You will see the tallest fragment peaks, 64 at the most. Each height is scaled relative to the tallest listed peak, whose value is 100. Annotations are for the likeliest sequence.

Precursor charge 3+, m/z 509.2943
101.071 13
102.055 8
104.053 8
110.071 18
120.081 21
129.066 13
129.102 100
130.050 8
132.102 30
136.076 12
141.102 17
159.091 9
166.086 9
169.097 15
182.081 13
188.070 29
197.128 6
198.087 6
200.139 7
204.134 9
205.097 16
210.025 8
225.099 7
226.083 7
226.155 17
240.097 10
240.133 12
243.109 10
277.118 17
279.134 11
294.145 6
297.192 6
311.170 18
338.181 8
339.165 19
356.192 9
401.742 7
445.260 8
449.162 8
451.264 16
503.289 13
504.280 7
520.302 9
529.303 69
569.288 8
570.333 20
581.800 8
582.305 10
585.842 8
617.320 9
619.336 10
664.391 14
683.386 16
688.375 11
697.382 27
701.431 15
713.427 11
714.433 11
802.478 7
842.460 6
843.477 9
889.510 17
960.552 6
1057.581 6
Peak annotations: 204.134 (y2); 701.431 (y8); 802.478 (y9); 401.742 (y9++); 889.510 (y10); 445.260 (y10++); 960.552 (y11); 529.303 (y12++); 585.842 (y13++); 243.109 (b2); 356.192 (b3); 129.102 (y1-H2O); 520.302 (y12-H2O++); 225.099 (b2-H2O); 226.083 (b2-NH3); 338.181 (b3-H2O); 339.165 (b3-NH3); 451.264 (b4-H2O); 101.071 (a1); 503.289 (p-H2O+++)
Shortlist:
- QNIIPASTGAAKAVGK	99%
Modifications: none
Chemical formula: C66H116N20O21
Mass error: -0.9 ppm
Protein match: Glyceraldehyde-3-phosphate dehydrogenase (GAPDH, P04406)
Protein positions: 204-219
Neutral mass: 1524.861 Da
Specificity: one end was not made by the enzyme
Stretches of unproven order: Q1-N2, G9-V14, G15-K16

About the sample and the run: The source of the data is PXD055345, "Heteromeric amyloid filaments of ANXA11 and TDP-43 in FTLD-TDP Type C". Sampled organism(s): Homo sapiens. Conditions of this sample: material: prefrontal cortex, sarkosyl-insoluble filament extract; clinical group: FTLD-TDP type C; extract: sarkosyl-insoluble, chymotrypsin digest; fraction: 4. Protease used: chymotrypsin. Spectra were acquired by HCD fragmentation; the instrument was Q Exactive Plus.